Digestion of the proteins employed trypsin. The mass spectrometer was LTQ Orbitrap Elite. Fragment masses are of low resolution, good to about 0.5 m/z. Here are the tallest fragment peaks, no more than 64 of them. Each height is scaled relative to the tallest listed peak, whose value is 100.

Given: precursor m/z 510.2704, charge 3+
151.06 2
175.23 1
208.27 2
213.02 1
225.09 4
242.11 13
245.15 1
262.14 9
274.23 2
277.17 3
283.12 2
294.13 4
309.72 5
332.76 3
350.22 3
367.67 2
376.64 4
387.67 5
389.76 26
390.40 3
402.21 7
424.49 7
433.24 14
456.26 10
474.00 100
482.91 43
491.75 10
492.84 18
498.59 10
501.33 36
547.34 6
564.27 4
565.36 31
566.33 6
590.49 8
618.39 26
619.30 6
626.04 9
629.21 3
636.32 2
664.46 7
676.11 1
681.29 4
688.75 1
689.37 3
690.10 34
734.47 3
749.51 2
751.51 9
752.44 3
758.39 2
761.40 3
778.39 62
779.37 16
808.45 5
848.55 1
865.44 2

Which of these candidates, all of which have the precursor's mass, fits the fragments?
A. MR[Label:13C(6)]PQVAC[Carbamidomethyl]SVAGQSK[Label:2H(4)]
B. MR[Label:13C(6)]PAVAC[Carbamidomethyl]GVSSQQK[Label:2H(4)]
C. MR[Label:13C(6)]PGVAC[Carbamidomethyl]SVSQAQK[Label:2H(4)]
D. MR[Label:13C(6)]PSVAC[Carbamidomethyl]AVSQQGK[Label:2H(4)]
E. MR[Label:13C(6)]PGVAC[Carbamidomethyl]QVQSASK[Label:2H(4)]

C
b and y ion matches: 7 for A, 5 for B, 25 for C, 6 for D and 14 for E.

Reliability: high
Peak labels:
y3: 350.22
y5: 565.36
y6: 664.46
y6^2: 332.76
y7: 751.51
y8^2: 456.26
y9^2: 491.75
b2: 294.13
b6^2: 309.72
b7: 778.39
b7^2: 389.76
b8: 865.44
b8^2: 433.24
b9^2: 482.91
b12^2: 626.04
b13^2: 690.10
y2-NH3: 262.14
y7-NH3: 734.47
b2-NH3: 277.17
b7-NH3: 761.40
b9-H2O^2: 474.00
b6 or y12^2: 618.39
y5+i: 566.33
y7+i: 752.44
b7+i: 779.37